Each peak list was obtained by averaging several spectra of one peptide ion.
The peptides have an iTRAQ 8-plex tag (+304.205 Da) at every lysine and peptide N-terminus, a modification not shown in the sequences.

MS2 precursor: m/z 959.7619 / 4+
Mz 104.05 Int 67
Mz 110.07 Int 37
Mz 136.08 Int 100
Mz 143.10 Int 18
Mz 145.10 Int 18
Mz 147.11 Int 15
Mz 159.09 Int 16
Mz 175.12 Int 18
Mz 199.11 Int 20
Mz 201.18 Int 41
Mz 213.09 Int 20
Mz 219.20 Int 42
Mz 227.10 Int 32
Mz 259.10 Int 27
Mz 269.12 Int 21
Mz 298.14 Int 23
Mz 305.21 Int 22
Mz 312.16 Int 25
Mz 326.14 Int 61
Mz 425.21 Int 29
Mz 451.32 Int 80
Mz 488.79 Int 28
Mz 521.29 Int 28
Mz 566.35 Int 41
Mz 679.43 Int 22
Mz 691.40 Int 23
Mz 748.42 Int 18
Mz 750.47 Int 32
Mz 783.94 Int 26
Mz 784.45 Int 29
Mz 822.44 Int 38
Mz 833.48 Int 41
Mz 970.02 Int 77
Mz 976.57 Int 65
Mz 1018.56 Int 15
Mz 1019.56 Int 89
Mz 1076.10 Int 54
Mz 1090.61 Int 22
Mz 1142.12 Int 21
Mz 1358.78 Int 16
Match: TDGLMPVIVQHAVSGEVLMLGYMNPEALDK
Estimated confidence: 99%
Backbone bonds with an ion: 17 of 29
Protein match: Histidine biosynthesis bifunctional protein HisIE (hisI, P06989)
Location: 15-44
Residues the ladder does not order: T1-D2, G3-L4, P6-V7, I8-Q10, S14-E16, M19-M23, P25-E26
Fragment assignments:
Mz 104.05 Int 67 [M immonium]
Mz 110.07 Int 37 [H immonium]
Mz 136.08 Int 100 [Y immonium]
Mz 143.10 Int 18 [n/a]
Mz 145.10 Int 18 [n/a]
Mz 147.11 Int 15 [n/a]
Mz 159.09 Int 16 [n/a]
Mz 175.12 Int 18 [n/a]
Mz 199.11 Int 20 [int. PE-CO]
Mz 201.18 Int 41 [n/a]
Mz 213.09 Int 20 [n/a]
Mz 219.20 Int 42 [n/a]
Mz 227.10 Int 32 [int. PE]
Mz 259.10 Int 27 [n/a]
Mz 269.12 Int 21 [n/a]
Mz 298.14 Int 23 [int. PEA]
Mz 305.21 Int 22 [tag ion]
Mz 312.16 Int 25 [n/a]
Mz 326.14 Int 61 [n/a]
Mz 425.21 Int 29 [n/a]
Mz 451.32 Int 80 [y1]
Mz 488.79 Int 28 [y6++]
Mz 521.29 Int 28 [b2]
Mz 566.35 Int 41 [y2]
Mz 679.43 Int 22 [y3]
Mz 691.40 Int 23 [b4]
Mz 748.42 Int 18 [b11++]
Mz 750.47 Int 32 [y4]
Mz 783.94 Int 26 [b12++]
Mz 784.45 Int 29 [b12++ iso1]
Mz 822.44 Int 38 [b5]
Mz 833.48 Int 41 [b13++]
Mz 970.02 Int 77 [b16++]
Mz 976.57 Int 65 [y6]
Mz 1018.56 Int 15 [b7]
Mz 1019.56 Int 89 [b17++]
Mz 1076.10 Int 54 [b18++]
Mz 1090.61 Int 22 [y7]
Mz 1142.12 Int 21 [n/a]
Mz 1358.78 Int 16 [b10]

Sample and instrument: The origin of the sample is Escherichia coli. MS2 fragmentation method: HCD.